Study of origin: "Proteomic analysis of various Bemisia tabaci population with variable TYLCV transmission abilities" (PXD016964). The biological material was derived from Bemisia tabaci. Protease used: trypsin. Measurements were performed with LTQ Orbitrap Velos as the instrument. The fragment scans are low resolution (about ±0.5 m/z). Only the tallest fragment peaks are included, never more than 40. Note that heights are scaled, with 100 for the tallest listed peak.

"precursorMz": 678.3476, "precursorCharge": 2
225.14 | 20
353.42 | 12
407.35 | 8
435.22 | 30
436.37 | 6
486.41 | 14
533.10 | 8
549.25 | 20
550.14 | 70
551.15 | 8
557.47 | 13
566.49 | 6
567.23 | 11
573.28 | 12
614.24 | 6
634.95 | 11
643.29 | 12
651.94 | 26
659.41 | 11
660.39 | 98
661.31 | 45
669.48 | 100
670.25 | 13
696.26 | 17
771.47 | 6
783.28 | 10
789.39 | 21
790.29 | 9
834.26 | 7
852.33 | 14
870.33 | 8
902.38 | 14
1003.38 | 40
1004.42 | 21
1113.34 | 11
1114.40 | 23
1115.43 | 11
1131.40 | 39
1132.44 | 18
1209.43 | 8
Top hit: SHQTLESSPNKK
Assignment confidence: 0.99
PTMs: none
Formula: C56H94N18O21
Monoisotopic mass: 1354.6841 Da
Precursor error: -2.5 ppm
Explained intensity: 79%
Bonds covered: 9 of 11
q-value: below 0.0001
Source protein: Calponin-homology (CH) domain-containing protein (BEMITA_LOCUS11380, A0A9P0CGX5)
Species: Bemisia tabaci
Neutral mass: 1354.681 Da
Marked peaks:
- y4, 486.41
- y5, 573.28
- y6, 660.39
- y7, 789.39
- y8, 902.38
- y9, 1003.38
- y10, 1131.40
- y10²⁺, 566.49
- y11²⁺, 634.95
- b2, 225.14
- b5, 567.23
- b6, 696.26
- b7, 783.28
- b8, 870.33
- b11, 1209.43
- y6-NH3, 643.29
- y7-H2O, 771.47
- y10-H2O²⁺, 557.47
- b5-H2O, 549.25
- b5-NH3, 550.14
- b8-H2O, 852.33
- precursor-H2O²⁺, 669.48
- b5-NH3+i, 551.15
- y6+i, 661.31
- y7+i, 790.29
- y9+i, 1004.42
- y10+i, 1132.44